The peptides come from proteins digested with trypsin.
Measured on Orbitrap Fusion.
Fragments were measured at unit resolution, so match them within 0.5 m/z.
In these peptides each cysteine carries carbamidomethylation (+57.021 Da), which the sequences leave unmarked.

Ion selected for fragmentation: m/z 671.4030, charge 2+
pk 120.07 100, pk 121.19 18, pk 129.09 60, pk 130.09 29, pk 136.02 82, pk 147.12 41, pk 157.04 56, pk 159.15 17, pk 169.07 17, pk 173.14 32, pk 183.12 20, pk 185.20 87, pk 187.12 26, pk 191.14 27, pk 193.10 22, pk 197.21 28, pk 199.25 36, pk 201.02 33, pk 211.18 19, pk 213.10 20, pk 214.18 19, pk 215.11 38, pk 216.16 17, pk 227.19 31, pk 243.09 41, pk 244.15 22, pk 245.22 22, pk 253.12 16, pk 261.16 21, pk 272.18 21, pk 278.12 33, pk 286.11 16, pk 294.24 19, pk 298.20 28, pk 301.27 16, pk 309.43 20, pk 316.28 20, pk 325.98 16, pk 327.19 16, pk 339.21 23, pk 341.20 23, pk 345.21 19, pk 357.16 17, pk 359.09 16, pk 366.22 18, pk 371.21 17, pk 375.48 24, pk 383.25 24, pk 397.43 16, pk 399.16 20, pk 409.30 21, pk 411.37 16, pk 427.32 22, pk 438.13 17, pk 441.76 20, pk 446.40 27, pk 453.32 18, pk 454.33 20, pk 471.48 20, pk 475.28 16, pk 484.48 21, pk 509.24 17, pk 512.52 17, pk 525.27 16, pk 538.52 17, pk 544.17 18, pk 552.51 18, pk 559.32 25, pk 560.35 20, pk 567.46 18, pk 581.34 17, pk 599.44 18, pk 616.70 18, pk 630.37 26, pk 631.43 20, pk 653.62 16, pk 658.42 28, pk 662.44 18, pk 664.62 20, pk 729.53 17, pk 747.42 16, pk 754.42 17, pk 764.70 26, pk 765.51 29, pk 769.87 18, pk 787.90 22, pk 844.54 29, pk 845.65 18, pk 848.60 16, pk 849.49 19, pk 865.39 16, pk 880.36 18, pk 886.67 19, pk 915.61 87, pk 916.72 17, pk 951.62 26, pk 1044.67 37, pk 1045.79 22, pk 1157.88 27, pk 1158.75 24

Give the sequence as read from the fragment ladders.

The neutral mass of the precursor (m/z 671.4030, 2+) is 1340.791 Da.

y-ion ladder, read starting at the C-terminus, from H2O plus a proton (19.018):
y1 147.12: +128.10 = K/Q
y ion 446.40: +299.28 = a gap (could be L/I + W, in either order)
y ion 559.32: +112.92 = L/I
y ion 630.37: +71.05 = A
y ion 729.53: +99.16 = V
y ion 844.54: +115.01 = D
y ion 915.61: +71.07 = A
y ion 1044.67: +129.06 = E
y ion 1157.88: +113.21 = L/I
The whole peptide (MH+) lies 183.92 above the last y ion, matching a gap (could be A + L/I, or P + S, in either order)

The b series goes from the N-terminus, and its starting value is a proton (1.007):
b2 185.20: +184.19 = a gap (could be A + L/I, or P + S, in either order)
b3 298.20: +113.00 = L/I
b4 427.32: +129.12 = E

Together the steps give <gap 184.19>LEADVAL<gap 299.28>(K/Q), with each open stretch written as its mass. Leu and Ile weigh the same, so both are written L.

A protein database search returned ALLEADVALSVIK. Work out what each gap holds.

Gap 184.19 -> AL (184.121)
Gap 299.28 -> SVI (299.185)
The whole peptide comes to 1340.792 Da, against 1340.791 measured.

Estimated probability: 99%
Peak assignments: [(129.09, "y1-18"), (147.12, "y1"), (185.20, "b2"), (298.20, "b3"), (409.30, "b4-18"), (427.32, "b4"), (446.40, "y4"), (559.32, "y5"), (630.37, "y6"), (662.44, "prec-18^2"), (729.53, "y7"), (765.51, "b8-18"), (844.54, "y8"), (845.65, "y8+i"), (915.61, "y9"), (916.72, "y9+i"), (1044.67, "y10"), (1045.79, "y10+i"), (1157.88, "y11"), (1158.75, "y11+i")]